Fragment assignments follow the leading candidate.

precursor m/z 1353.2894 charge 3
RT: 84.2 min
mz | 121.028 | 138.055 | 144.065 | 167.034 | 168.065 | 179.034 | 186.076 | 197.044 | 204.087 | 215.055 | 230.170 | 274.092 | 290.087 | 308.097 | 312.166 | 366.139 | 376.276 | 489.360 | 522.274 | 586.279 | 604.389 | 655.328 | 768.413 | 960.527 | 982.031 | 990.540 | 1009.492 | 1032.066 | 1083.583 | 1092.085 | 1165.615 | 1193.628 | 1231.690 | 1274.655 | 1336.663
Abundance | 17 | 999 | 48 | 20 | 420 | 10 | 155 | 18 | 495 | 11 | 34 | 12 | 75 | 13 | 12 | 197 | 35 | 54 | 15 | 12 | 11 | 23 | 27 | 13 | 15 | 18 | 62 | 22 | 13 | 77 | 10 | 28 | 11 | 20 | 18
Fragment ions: 138.055 [oxonium HexNAc fragment]; 144.065 [oxonium HexNAc fragment]; 168.065 [oxonium HexNAc-2H2O]; 186.076 [oxonium HexNAc-H2O]; 204.087 [oxonium HexNAc]; 230.170 [tag ion]; 366.139 [oxonium HexHexNAc]; 376.276 [y1+]; 489.360 [y2+]; 522.274 [b2+]; 604.389 [y3+]; 960.527 [y6+]; 990.540 [Y0++]; 1092.085 [Y1++]; 1193.628 [Y2++]; 1231.690 [y9+]; 1274.655 [Y3++]
Best candidate: (+229.16)-YENLSAINNQDIK(+229.16) plus an N-glycan near 2077 Da; its composition is open, taking the precursor as the M+1 isotope peak (prob. 90%)
Neutral mass: 4056.846 Da

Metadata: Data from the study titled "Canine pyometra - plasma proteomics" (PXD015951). Sampled organism(s): Canis lupus familiaris. Experimental condition: material: blood plasma. Cleavage enzyme: trypsin. Instrument of acquisition: Q Exactive Plus.